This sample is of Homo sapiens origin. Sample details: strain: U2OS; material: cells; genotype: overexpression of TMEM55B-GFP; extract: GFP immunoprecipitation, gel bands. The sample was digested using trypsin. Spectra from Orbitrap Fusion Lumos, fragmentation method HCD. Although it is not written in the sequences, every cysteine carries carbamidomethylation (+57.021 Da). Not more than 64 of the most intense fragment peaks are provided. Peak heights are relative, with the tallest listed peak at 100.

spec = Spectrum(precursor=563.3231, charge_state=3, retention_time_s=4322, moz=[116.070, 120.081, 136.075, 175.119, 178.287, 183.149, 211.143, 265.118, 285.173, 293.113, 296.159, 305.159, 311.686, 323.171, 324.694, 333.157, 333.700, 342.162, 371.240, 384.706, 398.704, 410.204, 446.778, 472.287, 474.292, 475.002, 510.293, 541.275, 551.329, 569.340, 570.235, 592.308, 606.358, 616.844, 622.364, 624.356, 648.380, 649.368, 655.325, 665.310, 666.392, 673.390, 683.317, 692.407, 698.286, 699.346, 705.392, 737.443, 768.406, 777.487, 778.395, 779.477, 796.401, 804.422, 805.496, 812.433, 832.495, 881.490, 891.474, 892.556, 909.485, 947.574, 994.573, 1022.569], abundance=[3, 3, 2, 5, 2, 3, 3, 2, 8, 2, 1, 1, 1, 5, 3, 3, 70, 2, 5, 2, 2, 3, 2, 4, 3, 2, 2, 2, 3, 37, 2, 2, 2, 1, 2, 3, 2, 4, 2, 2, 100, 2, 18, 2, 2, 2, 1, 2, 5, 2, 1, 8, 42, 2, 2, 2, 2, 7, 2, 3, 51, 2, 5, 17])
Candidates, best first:
  LPPQSCLLLPPTPVR | 98%
Chemical formula: C77H130N20O20S
Matched intensity: 87%
Taxon: Homo sapiens
Neutral mass: 1686.947 Da
Order not fixed by the main ion series: L1-P2, P3-C6, P13-V14
Annotation:
  175.12 y1
  371.24 y3
  472.29 y4
  569.34 y5
  285.17 y5^2+
  666.39 y6
  333.70 y6^2+
  779.48 y7
  892.56 y8
  211.14 b2
  683.32 b6
  796.40 b7
  909.49 b8
  1022.57 b9
  551.33 y5-H2O
  648.38 y6-H2O
  649.37 y6-NH3
  324.69 y6-H2O^2+
  665.31 b6-H2O
  778.40 b7-H2O
  891.47 b8-H2O
  183.15 a2
  655.33 a6
  768.41 a7
  881.49 a8
  994.57 a9
  296.16 internal-PPT
  323.17 internal-PPQ
  410.20 internal-PPQS
  570.24 internal-PPQSC
  699.35 internal-PQSCLL